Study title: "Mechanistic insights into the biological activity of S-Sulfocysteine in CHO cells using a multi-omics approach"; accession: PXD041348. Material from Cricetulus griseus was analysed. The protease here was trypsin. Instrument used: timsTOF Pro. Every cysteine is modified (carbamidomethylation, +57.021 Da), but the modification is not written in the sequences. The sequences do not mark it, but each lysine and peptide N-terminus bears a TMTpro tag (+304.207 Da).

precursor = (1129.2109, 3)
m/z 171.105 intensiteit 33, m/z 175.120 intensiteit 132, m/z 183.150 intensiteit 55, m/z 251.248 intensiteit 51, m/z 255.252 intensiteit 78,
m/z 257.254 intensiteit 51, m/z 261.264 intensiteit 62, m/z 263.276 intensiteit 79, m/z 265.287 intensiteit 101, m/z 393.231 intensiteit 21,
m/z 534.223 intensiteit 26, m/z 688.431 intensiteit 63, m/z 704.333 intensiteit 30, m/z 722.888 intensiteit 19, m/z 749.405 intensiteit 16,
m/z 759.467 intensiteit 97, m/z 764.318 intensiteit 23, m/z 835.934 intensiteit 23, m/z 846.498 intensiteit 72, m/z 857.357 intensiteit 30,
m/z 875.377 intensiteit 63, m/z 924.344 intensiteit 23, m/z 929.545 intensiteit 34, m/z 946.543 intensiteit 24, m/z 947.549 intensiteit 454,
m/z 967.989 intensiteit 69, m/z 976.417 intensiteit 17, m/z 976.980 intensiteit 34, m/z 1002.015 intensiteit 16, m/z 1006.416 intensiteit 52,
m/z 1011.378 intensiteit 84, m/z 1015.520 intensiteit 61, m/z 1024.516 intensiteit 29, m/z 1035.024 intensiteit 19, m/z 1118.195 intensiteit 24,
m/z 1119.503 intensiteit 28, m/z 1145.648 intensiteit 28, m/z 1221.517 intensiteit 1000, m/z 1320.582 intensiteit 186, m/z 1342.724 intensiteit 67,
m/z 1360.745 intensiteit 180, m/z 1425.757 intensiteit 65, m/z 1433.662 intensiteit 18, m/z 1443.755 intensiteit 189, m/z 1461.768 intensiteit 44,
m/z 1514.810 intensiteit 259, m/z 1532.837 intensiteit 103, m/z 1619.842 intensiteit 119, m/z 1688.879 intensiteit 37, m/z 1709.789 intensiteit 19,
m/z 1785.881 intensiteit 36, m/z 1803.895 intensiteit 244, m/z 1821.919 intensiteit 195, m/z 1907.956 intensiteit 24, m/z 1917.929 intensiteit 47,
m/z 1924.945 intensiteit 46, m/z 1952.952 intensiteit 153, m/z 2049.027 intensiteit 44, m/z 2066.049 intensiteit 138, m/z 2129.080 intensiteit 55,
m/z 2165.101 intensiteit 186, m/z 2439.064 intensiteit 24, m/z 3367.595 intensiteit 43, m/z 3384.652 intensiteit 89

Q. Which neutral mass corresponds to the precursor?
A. Mass (neutral) 3384.611 Da, computed as (m/z − 1.00728) × 3.

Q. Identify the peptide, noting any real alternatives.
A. IQAAASTPTNTTASSDMIVPISCDTNSGDR 99%

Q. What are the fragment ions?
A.
175.120	y1
764.318	y7
924.344	y8
1011.378	y9
1221.517	y11
1320.582	y12
1433.662	y13
2439.064	y23
688.431	b4
759.467	b5
846.498	b6
947.549	b7
1145.648	b9
1360.745	b11
1461.768	b12
1532.837	b13
1619.842	b14
1821.919	b16
1952.952	b17
2066.049	b18
2165.101	b19
875.377	y16-NH3²⁺
929.545	b7-H2O
1342.724	b11-H2O
1443.755	b12-H2O
1514.810	b13-H2O
1688.879	b15-H2O
1803.895	b16-H2O
2049.027	b18-NH3
1924.945	a17

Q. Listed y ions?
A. y1, y7, y8, y9, y11, y12, y13 and y23.

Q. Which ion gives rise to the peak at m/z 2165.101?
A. The peak at m/z 2165.101 belongs to b19, i.e. the first 19 residues (IQAAASTPTNTTASSDMIV), charge 1+.

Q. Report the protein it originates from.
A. Glycogen synthase kinase-3 beta (I79_007433, G3HAI0), residues 284 to 313.